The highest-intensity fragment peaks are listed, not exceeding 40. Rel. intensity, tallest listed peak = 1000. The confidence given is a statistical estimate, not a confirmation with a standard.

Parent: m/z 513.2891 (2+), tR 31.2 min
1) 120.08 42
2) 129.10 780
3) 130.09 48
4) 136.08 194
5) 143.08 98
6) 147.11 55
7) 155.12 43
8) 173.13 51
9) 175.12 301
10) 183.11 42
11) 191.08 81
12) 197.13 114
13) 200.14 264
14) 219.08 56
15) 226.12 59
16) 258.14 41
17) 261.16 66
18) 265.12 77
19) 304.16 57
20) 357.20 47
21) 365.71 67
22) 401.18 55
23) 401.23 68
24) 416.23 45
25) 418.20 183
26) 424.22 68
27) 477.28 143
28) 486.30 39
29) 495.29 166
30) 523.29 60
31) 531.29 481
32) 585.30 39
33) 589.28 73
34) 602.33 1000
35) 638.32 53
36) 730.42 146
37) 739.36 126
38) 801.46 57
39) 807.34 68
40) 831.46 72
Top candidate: [Gln->pyro-Glu]-QIAKAINER 0.99
PTMs: cyclisation to pyroglutamate on the N-terminus | Chemical formula: C44H76N14O14 | Theoretical neutral mass: 1024.5665 Da | Precursor mass error: -2.8 ppm | Share of listed intensity explained: 58% | Species: Homo sapiens | Residues whose order the peaks leave open: Q1-I2
Fragment annotation: 175.12 [y1], 197.13 [a2], 200.14 [internal-AK], 304.16 [y2], 357.20 [y6-NH3(2+)], 365.71 [y6(2+)], 401.18 [y3-NH3], 401.23 [y7(2+)], 418.20 [y3], 477.28 [b5-H2O], 495.29 [b5], 531.29 [y4], 585.30 [y5-NH3], 602.33 [y5], 730.42 [y6], 801.46 [y7]

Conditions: The sample was sourced from Homo sapiens. Protease: trypsin. Method used for fragmentation: HCD.